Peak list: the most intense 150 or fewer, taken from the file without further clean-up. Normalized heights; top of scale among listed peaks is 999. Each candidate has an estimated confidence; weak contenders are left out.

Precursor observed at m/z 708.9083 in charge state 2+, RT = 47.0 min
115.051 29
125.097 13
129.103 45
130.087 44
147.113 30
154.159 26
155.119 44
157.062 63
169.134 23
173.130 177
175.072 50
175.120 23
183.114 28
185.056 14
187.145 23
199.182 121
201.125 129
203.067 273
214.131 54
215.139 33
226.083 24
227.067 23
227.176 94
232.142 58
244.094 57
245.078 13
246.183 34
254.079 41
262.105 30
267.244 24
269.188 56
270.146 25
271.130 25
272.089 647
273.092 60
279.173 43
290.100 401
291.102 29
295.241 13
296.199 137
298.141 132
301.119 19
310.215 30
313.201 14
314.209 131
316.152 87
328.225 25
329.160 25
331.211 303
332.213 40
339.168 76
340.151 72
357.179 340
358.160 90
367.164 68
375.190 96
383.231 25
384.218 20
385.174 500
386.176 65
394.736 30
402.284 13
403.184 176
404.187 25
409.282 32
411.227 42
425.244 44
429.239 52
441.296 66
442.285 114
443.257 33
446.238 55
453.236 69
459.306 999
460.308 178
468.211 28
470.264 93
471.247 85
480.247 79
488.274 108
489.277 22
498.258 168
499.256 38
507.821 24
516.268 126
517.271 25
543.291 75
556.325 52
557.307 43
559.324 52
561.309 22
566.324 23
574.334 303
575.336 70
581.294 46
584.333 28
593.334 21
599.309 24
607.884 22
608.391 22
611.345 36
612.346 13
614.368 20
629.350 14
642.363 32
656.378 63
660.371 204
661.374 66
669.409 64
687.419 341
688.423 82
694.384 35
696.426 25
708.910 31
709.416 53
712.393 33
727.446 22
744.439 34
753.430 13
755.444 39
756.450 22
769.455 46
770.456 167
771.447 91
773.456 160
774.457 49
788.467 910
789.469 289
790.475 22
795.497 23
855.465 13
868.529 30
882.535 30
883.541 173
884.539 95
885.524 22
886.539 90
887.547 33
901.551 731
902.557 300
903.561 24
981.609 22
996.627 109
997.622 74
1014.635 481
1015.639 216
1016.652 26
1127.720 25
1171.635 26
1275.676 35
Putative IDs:
#1 SDSILLTLDGRVK: 99%
Modifications: none | Chemical formula: C61H109N17O21 | Explained intensity: 73% | Bonds covered: 11 of 12
Marked peaks:
129.103 y1-H2O
130.087 y1-NH3
147.113 y1
173.130 SI-CO internal
175.072 a2
183.114 SI-H2O internal
185.056 b2-H2O
187.145 LT-CO internal
199.182 IL-CO internal
201.125 SI internal
203.067 b2
214.131 GR internal
215.139 LT internal
227.176 IL internal
246.183 y2
262.105 a3
272.089 b3-H2O
273.092 b3-H2O M+1
290.100 b3
291.102 b3 M+1
296.199 SIL-H2O internal
298.141 DSI-H2O internal
310.215 LLT-H2O internal
313.201 GRV internal
314.209 SIL internal
316.152 DSI internal
328.225 LLT internal
329.160 DGR internal
375.190 a4
385.174 b4-H2O
386.176 b4-H2O M+1
394.736 y7 2+
402.284 y3
403.184 b4
404.187 b4 M+1
429.239 DSIL internal
441.296 y4-H2O
459.306 y4
460.308 y4 M+1
488.274 a5
489.277 a5 M+1
498.258 b5-H2O
499.256 b5-H2O M+1
507.821 y9 2+
516.268 b5
517.271 b5 M+1
556.325 y5-H2O
557.307 y5-NH3
574.334 y5
575.336 y5 M+1
607.884 y11 2+
608.391 y11 2+ M+1
611.345 b6-H2O
612.346 b6-H2O M+1
629.350 b6
669.409 y6-H2O
687.419 y6
688.423 y6 M+1
708.910 prec 2+
709.416 prec 2+ M+1
712.393 b7-H2O
770.456 y7-H2O
771.447 y7-NH3
788.467 y7
789.469 y7 M+1
790.475 y7 M+2
883.541 y8-H2O
884.539 y8-H2O M+1
901.551 y8
902.557 y8 M+1
903.561 y8 M+2
996.627 y9-H2O
997.622 y9-H2O M+1
1014.635 y9
1015.639 y9 M+1
1127.720 y10
1171.635 b11

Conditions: The specimen is from Homo sapiens. Digestion of the proteins employed trypsin. The technique used to fragment the peptides was HCD.